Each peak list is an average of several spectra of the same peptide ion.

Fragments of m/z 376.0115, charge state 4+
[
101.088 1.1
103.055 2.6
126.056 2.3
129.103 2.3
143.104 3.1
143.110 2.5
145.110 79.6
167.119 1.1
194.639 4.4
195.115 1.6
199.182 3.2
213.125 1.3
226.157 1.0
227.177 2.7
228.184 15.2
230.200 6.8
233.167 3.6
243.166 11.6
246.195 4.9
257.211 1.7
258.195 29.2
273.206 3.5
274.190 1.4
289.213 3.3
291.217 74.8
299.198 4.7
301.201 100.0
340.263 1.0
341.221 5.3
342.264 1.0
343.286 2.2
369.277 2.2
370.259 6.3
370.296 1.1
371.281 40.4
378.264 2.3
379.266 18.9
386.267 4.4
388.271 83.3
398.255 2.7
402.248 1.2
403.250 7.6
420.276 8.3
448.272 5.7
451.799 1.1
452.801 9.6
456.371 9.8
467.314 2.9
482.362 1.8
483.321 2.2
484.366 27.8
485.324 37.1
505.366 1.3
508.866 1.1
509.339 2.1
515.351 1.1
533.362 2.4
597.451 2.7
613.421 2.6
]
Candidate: (+144.10)-ILLLFK(+144.10)PPK(+144.10)
Chance of being right: 99%
Calculated mass: 1500.0169 Da
Bonds covered: 8 of 8
Order not shown by the fragments: none
What each peak is:
- cleaved tag, 145.110
- internal PP-CO, 167.119
- y2²⁺, 194.639
- internal PP, 195.115
- internal LL-CO, 199.182
- internal LL, 227.177
- a1, 230.200
- y3²⁺, 243.166
- b1, 258.195
- y1-H2O, 273.206
- y1-NH3, 274.190
- y1, 291.217
- internal LLL, 340.263
- a2, 343.286
- y2-H2O, 370.259
- b2, 371.281
- y4²⁺, 379.266
- y2, 388.271
- internal FK(+144.10), 420.276
- y5²⁺, 452.801
- a3, 456.371
- y3-H2O, 467.314
- b3, 484.366
- y3, 485.324
- b6²⁺, 508.866
- y6²⁺, 509.339
- internal LFK(+144.10), 533.362
- b4, 597.451

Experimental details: This sample is of Plasmodium falciparum origin. MS2 fragmentation method: HCD.